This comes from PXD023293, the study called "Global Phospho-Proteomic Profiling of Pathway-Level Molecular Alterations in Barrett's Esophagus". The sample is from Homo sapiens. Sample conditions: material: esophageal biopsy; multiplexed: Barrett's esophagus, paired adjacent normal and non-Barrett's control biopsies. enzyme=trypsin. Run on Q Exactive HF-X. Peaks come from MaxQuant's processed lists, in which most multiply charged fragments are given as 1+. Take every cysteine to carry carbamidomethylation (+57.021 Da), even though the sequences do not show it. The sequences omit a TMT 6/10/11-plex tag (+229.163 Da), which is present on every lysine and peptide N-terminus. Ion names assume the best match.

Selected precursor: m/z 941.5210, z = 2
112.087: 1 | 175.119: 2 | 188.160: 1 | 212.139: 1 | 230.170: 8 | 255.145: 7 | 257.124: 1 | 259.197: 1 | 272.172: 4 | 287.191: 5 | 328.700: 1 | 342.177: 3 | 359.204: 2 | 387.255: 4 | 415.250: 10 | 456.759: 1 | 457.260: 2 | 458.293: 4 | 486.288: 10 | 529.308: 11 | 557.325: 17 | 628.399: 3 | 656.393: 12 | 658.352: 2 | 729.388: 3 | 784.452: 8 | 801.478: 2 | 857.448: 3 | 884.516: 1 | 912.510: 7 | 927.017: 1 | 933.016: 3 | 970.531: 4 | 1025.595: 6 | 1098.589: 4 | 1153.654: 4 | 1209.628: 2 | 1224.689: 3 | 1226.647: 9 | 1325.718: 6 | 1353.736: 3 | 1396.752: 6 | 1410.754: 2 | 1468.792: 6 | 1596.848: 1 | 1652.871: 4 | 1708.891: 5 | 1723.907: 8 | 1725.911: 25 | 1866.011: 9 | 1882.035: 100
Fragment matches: y1 at 175.119; y2 at 272.172; y3 at 359.204; y5 at 529.308; y6 at 658.352; y7 at 729.388; y8 at 857.448; y9 at 970.531; y10 at 1098.589; y11 at 1226.647; y12 at 1325.718; y13 at 1396.752; b1 at 287.191; b2 at 415.250; b3 at 486.288; b4 at 557.325; b5 at 656.393; b6 at 784.452; b7 at 912.510; b8 at 1025.595; b9 at 1153.654; b10 at 1224.689; b11 at 1353.736; b12 at 1410.754; y2-NH3 at 255.145; y3-NH3 at 342.177; y11-NH3 at 1209.628; a1 at 259.197; a2 at 387.255; a3 at 458.293; a5 at 628.399; a7 at 884.516; prec-NH3 2+ at 933.016; prec at 1882.035; internal QQ at 257.124; Imm-R-NH3 at 112.087; cleaved tag at 230.170
Assignment: GQAAVQQLQAEGLSPR [near certain, 99%]
Modifications: only the fixed ones
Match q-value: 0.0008
Measured neutral mass: 1881.027 Da